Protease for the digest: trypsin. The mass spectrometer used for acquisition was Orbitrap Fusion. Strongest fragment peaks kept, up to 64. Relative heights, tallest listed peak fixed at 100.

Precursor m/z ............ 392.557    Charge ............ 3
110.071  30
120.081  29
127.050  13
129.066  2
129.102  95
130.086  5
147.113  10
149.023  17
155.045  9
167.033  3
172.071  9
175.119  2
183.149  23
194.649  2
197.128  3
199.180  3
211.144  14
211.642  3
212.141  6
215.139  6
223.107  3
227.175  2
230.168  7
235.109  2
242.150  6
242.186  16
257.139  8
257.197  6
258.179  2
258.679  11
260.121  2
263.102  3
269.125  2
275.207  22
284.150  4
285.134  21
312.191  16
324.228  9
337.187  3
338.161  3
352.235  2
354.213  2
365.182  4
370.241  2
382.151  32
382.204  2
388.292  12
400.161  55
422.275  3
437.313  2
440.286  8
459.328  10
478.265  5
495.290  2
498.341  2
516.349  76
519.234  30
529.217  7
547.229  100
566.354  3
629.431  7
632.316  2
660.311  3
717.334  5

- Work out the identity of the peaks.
  y1 147.113 | y2 275.207 | y3 388.292 | y3(2+) 194.649 | y4 459.328 | y4(2+) 230.168 | y5 516.349 | y5(2+) 258.679 | y6 629.431 | b2 285.134 | b3 400.161 | b4 547.229 | b5 660.311 | b6 717.334 | y1-H2O 129.102 | y1-NH3 130.086 | y2-H2O 257.197 | y2-NH3 258.179 | b3-H2O 382.151 | b4-H2O 529.217 | a2 257.139 | a4 519.234 | a5 632.316 | internal GA 129.066 | internal FD-CO 235.109 | internal LGA 242.150 | internal LK 242.186 | internal FD 263.102 | internal GALK 370.241 | H immonium 110.071 | F immonium 120.081

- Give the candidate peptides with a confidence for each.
  * HFDFLGALKK | 99%

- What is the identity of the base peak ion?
  m/z 547.229 is assigned as b4, that is, the first 4 residues (HFDF), charge 1+.

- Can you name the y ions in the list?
  y1, y2, y3, y4, y5 and y6.